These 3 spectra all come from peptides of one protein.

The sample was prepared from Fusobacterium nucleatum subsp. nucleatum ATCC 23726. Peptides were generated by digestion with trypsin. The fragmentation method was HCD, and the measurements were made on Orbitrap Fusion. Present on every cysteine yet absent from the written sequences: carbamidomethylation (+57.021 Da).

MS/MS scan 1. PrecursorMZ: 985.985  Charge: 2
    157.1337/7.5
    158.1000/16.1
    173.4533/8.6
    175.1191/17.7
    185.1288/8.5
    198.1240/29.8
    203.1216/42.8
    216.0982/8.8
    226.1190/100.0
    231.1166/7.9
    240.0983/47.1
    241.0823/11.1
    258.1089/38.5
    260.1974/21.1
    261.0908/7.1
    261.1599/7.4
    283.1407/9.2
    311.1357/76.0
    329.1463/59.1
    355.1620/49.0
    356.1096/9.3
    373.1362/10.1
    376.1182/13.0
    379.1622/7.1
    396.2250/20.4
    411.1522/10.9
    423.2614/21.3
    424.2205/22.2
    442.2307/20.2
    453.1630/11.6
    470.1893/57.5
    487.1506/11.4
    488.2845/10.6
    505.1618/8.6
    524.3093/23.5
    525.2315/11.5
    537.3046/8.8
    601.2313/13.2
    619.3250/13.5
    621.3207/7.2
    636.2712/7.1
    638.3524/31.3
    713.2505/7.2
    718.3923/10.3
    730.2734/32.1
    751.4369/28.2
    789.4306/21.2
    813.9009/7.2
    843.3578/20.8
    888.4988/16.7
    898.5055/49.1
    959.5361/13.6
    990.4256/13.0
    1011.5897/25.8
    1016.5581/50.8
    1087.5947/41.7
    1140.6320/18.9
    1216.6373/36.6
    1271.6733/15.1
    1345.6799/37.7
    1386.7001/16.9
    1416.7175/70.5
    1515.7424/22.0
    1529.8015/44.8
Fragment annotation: y2 260.1974 | y3 423.2614 | y4 524.3093 | y5 638.3524 | y6 751.4369 | y7 898.5055 | y8 1011.5897 | y9 1140.6320 | y10 1271.6733 | y11 1386.7001 | y12 1515.7424 | b2 231.1166 | y5-NH3 621.3207 | a2 203.1216 | internal PQE 355.1620 | internal QED 373.1362 | internal EDM 376.1182 | internal NTY 379.1622 | internal PQED 470.1893 | internal EDME 505.1618 | internal PQEDM 601.2313 | internal PQEDME 730.2734
Rank 1: MVPQEDMEIFLNTYLK (99%)
Probable second peptide in the scan: EQAIIAEEAGAVAVMALER, 2+, precursor 986.02. Ions: y1 175.1191 | b2 258.1089 | b3 329.1463 | b4 442.2307 | y4 488.2845 | y5 619.3250 | y6 718.3923 | y7 789.4306 | y8 888.4988 | y9 959.5361 | y10 1016.5581 | y11 1087.5947 | y12 1216.6373 | y13 1345.6799 | y14 1416.7175 | y15 1529.8015

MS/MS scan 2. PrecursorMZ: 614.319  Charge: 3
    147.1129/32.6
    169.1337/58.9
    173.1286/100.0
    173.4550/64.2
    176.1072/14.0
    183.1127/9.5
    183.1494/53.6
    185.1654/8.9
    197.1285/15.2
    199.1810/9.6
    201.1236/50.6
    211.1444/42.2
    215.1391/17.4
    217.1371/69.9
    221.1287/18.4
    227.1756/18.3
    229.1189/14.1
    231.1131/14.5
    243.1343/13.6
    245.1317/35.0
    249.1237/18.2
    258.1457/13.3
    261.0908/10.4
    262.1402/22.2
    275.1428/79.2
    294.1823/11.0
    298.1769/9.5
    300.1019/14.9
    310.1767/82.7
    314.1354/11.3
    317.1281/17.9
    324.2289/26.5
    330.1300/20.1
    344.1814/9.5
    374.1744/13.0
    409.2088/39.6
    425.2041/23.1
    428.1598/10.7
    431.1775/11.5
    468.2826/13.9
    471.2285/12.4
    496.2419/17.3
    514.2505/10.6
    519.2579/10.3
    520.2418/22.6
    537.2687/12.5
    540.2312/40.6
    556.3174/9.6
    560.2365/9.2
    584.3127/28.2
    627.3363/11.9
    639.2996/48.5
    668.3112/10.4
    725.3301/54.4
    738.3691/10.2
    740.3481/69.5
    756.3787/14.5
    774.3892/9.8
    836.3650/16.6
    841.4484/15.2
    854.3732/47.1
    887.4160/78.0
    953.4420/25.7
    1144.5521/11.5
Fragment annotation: y1 147.1129 | y2 310.1767 | y3 425.2041 | y4 540.2312 | y5 639.2996 | y6 740.3481 | y7 887.4160 | y10 1144.5521 | b2 245.1317 | b3 374.1744 | b4 471.2285 | b5 584.3127 | b8 841.4484 | a2 217.1371 | a5 556.3174 | internal LSG 258.1457 | internal PIL 324.2289 | internal VDD 330.1300 | internal TVDD 431.1775 | internal PILSG 468.2826
Rank 1: LMEPILSGIFTVDDYK (99%)

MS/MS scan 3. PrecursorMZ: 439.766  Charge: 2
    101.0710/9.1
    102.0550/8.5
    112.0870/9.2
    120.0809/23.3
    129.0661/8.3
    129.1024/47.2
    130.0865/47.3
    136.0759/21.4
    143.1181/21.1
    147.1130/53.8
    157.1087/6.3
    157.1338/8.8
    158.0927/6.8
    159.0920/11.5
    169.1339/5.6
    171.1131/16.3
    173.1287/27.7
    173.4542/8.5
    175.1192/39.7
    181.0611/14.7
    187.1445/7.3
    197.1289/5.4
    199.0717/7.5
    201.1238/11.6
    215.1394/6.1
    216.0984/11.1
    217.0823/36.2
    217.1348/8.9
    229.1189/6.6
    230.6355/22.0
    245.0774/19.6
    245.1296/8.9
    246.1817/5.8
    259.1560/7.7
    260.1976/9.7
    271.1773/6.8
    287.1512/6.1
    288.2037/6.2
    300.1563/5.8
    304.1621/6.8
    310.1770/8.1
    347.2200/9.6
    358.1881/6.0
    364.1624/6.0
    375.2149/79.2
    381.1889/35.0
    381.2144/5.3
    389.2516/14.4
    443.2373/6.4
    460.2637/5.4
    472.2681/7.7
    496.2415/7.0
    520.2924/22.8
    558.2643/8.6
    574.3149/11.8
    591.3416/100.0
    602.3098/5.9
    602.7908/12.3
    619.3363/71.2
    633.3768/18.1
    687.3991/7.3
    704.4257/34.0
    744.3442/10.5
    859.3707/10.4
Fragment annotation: y1 147.1130 | y2 260.1976 | b3 375.2149 | b4 472.2681 | b5 619.3363 | y1-H2O 129.1024 | y1-NH3 130.0865 | b2-NH3 287.1512 | b3-NH3 358.1881 | b5-NH3 602.3098 | a3 347.2200 | a5 591.3416 | Imm-R-NH3 112.0870 | Imm-F 120.0809
Rank 1: RFAPFIK (95%)

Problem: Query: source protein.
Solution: Probable D-serine dehydratase (dsdA, Q8RFX6).

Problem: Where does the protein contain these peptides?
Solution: RFAPFIK (55-61), LMEPILSGIFTVDDYK (349-364), MVPQEDMEIFLNTYLK (426-441).

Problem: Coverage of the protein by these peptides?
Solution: Of 441 residues, they cover 39 (9%).